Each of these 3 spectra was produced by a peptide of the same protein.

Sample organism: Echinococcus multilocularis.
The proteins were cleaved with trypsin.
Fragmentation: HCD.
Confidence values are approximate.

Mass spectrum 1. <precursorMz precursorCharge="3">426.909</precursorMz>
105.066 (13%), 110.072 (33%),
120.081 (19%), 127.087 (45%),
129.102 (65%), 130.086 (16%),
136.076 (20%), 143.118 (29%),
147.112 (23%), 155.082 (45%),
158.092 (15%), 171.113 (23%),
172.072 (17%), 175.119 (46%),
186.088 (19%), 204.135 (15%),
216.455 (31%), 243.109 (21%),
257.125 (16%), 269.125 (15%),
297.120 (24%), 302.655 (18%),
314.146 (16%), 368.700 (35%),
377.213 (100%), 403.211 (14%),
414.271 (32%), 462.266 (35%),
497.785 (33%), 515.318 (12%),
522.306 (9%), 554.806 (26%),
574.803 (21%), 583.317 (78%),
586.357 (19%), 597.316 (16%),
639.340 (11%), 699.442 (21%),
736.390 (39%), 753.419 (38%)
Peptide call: LGNAAVPPRPMR - almost certain, 99%
Assignments:
143.118 a2
158.092 y1-NH3
171.113 b2
172.072 int(GN)
175.119 y1
186.088 int(NA)
243.109 int(GNA)
257.125 int(NAA)
314.146 int(GNAA)
368.700 y6-NH3++
377.213 y6++
403.211 y3
462.266 y8++
497.785 y9++
554.806 y10++
574.803 y11-NH3++
583.317 y11++
639.340 y5-NH3
736.390 y6-NH3
753.419 y6
Further peaks fit a co-eluting peptide: GPLATPIGK [z=2] - y1 147.112, b2 155.082, y2 204.135, y4 414.271, y5 515.318, y6 586.357, y7 699.442

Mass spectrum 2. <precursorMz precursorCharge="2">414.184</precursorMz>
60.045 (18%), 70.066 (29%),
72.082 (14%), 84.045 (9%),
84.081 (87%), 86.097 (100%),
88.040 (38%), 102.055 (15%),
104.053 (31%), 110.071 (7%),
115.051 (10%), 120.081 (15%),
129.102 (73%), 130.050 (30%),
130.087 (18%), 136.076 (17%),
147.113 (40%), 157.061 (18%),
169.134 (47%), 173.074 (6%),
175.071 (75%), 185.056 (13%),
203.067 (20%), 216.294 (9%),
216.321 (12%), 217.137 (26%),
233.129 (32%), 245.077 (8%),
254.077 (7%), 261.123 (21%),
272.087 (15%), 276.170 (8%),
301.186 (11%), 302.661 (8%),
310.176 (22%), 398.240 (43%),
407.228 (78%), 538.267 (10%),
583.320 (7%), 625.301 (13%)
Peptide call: DSSMPYK - almost certain, 99%
Assignments:
60.045 immonium S
70.066 immonium P
84.081 immonium K-NH3
88.040 a1
104.053 immonium M
129.102 y1-H2O
130.087 y1-NH3
136.076 immonium Y
147.113 y1
175.071 a2
185.056 b2-H2O
203.067 b2
261.123 y4-NH3++
272.087 b3-H2O
310.176 y2
407.228 y3
538.267 y4
625.301 y5

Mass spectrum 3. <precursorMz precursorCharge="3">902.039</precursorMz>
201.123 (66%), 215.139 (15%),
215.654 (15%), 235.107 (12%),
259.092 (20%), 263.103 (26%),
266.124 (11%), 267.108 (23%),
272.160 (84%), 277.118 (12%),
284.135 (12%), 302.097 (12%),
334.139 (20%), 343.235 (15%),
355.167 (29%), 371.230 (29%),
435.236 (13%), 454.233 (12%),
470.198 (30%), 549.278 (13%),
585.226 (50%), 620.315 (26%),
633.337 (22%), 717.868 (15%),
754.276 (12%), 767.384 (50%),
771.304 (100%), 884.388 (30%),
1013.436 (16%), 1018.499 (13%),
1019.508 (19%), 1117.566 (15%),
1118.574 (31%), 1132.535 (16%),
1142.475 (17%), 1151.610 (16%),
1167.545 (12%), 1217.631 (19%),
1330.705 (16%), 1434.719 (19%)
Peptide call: SIAVFNAGC[Carbamidomethyl]YC[Carbamidomethyl]DGFEEIWDDAQH - almost certain, 99%
Assignments:
201.123 b2
259.092 int(EE)
266.124 y2-H2O
267.108 y2-NH3
272.160 b3
277.118 int(FE)
284.135 y2
302.097 int(DDA)
334.139 int(GFE)
343.235 a4
371.230 b4
470.198 y4
585.226 y5
754.276 y6-NH3
771.304 y6
884.388 y7
1013.436 y8
1142.475 y9

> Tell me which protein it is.
Gelsolin (EmuJ_000882300, A0A068Y9I0).

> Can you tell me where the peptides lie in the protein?
LGNAAVPPRPMR (249-260), DSSMPYK (335-341), SIAVFNAGCYCDGFEEIWDDAQH (342-364).

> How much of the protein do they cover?
42 of 364 amino acid residues (12%).